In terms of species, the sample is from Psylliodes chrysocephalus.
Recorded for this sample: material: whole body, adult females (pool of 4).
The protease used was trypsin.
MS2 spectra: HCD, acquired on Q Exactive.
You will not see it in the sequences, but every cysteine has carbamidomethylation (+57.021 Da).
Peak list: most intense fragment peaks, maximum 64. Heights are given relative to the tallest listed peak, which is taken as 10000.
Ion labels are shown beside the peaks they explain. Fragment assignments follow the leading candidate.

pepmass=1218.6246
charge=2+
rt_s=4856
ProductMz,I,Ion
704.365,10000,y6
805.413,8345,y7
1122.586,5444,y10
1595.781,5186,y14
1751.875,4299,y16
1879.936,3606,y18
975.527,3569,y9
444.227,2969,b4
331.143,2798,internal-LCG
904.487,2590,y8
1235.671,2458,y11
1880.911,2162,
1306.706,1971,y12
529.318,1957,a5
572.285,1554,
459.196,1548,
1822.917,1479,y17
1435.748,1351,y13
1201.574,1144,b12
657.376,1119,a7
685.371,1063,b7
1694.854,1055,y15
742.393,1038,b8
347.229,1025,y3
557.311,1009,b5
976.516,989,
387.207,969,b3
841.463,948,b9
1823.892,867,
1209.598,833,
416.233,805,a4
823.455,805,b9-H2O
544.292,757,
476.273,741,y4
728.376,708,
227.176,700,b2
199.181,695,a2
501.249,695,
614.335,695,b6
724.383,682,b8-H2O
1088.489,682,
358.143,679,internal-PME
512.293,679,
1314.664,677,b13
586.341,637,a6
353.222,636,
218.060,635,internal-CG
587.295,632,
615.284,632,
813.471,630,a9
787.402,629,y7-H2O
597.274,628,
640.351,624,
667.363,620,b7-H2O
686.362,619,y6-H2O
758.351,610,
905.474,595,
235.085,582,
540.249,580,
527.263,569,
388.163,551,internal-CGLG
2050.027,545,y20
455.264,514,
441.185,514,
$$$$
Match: LLCGLGAGVCEAIFAVTPMETVK
Assignment confidence: 99%
PTMs: only the fixed ones
Elemental formula: C107H178N26O32S3
Precursor mass error: +3.4 ppm
Share of listed intensity explained: 81%
Backbone bonds with an ion: 18 of 22
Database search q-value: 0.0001
Protein match: Citrate transport protein (PSYICH_LOCUS4756, A0A9P0CRV4)
Protein positions: 132-154
Taxon: Psylliodes chrysocephalus
Measured neutral mass: 2435.235 Da